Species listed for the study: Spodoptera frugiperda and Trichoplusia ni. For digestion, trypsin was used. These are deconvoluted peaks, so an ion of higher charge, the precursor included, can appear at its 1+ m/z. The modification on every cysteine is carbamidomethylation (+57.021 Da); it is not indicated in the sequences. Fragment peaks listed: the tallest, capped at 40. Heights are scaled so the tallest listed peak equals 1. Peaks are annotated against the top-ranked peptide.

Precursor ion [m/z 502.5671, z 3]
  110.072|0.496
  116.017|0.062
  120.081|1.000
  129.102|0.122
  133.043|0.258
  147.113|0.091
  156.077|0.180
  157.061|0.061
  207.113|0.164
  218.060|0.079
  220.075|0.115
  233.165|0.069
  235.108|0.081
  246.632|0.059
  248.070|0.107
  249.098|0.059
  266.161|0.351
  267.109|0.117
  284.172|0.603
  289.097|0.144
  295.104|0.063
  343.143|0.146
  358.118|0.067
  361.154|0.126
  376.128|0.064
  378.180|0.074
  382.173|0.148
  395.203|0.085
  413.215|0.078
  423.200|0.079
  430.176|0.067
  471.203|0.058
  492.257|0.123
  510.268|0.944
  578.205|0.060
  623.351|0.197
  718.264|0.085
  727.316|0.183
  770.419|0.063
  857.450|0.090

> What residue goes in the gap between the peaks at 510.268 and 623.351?
The gap is 113.083, which matches leucine or isoleucine (L/I), residue mass 113.084.

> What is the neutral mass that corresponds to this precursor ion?
Applying (m/z − 1.00728) × 3 yields 1504.679 Da.

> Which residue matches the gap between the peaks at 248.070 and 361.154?
It works out to 113.084, which fits leucine or isoleucine (L/I) (residue mass 113.084).

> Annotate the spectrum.
y1 +K (147.113), y2 +H (284.172), y3 +E (413.215), y3(2+) (207.113), y4 +P (510.268), y5 +L (623.351), y6 +F (770.419), y7 +S (857.450), b2 +CS (248.070), b3 +L (361.154), b5 +CG (578.205), y1-H2O (129.102), y2-H2O (266.161), y3-H2O (395.203), y4-H2O (492.257), y4-H2O(2+) (246.632), b3-H2O (343.143), b7-H2O (718.264), a1 (133.043), a2 (220.075), int. CG (218.060), int. SF (235.108), int. EH-H2O (249.098), int. EH (267.109), int. CGA (289.097), int. CGAS (376.128), immonium H (110.072), immonium F (120.081)

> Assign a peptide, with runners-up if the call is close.
  CSLCGASFLPEHK (prob. 0.99)